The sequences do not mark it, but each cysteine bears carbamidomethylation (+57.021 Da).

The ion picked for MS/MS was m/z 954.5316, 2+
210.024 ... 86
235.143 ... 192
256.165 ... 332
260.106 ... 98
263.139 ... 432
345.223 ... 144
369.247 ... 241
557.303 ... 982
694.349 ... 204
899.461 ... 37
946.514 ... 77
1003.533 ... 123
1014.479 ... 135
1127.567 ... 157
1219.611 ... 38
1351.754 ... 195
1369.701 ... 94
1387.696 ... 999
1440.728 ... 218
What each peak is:
  345.223 y3 +VAR
  557.303 y5 +PD
  899.461 y8 +NID
  1014.479 y9 +D
  1127.567 y10 +I
  1369.701 y12 +NK
  1440.728 y13 +A
  256.165 b3 +AAI
  369.247 b4 +L
  1351.754 b13
Best candidate: AAILVANKIDNIDPDVAR, probability 99%
Modifications: none
Elemental formula: C83H142N24O27
Explained intensity: 53%
Protein match: GTPase Der (der, Q88PJ3)
Organism: Pseudomonas putida
Observed mass: 1907.049 Da
Probable co-eluting peptide: VYMQPASEGTGIIAGGAMR, charge 2, m/z 954.97; its peaks: b2 263.139, y10 946.514, y11 1003.533, y13 1219.611, y15 1387.696

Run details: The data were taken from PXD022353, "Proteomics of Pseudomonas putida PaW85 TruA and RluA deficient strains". Species: Pseudomonas putida KT2440. The sample: strain: PaW85 (KT2440 isogenic); material: whole cells; genotype: rluA deletion; medium: M9 glucose + casamino acids; time: mid-log phase. Cleaved with trypsin. Tandem mass spectra were obtained on LTQ Orbitrap XL.